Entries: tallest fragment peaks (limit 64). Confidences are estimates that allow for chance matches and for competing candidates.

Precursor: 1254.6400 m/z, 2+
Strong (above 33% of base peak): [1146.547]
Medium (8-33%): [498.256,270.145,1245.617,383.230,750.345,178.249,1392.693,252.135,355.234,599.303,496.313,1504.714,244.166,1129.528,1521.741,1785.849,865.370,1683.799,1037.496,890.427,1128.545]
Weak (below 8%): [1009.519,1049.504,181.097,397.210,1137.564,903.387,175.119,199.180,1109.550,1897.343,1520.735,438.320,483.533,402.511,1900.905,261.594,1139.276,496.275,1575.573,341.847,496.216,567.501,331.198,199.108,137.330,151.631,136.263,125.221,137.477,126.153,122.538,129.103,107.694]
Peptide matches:
1) LIPTAIDTYQFVPAIDSSNMSPK: secure
Formula: C113H178N26O36S | Monoisotopic mass: 2507.2618 Da | Precursor error: +1.5 ppm
Peak labels: 129.103 is y1-H2O, 181.097 is PT-H2O internal, 199.108 is PT internal, 199.180 is a2, 244.166 is y2, 252.135 is PTA-H2O internal, 270.145 is PTA internal, 331.198 is y3, 383.230 is IPTA internal, 397.210 is PAID internal, 496.313 is b5, 498.256 is PTAID internal, 599.303 is PTAIDT internal, 750.345 is y7, 865.370 is y8, 1049.504 is y10, 1128.545 is y11-H2O, 1129.528 is y11-NH3, 1146.547 is y11, 1245.617 is y12, 1392.693 is y13, 1520.735 is y14, 1683.799 is y15

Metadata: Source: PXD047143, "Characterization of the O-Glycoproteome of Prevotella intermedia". The sample under study is from Prevotella intermedia ATCC 25611 = DSM 20706. Experimental condition: strain: ATCC 25611. Protease: trypsin. The instrument was Orbitrap Fusion Lumos.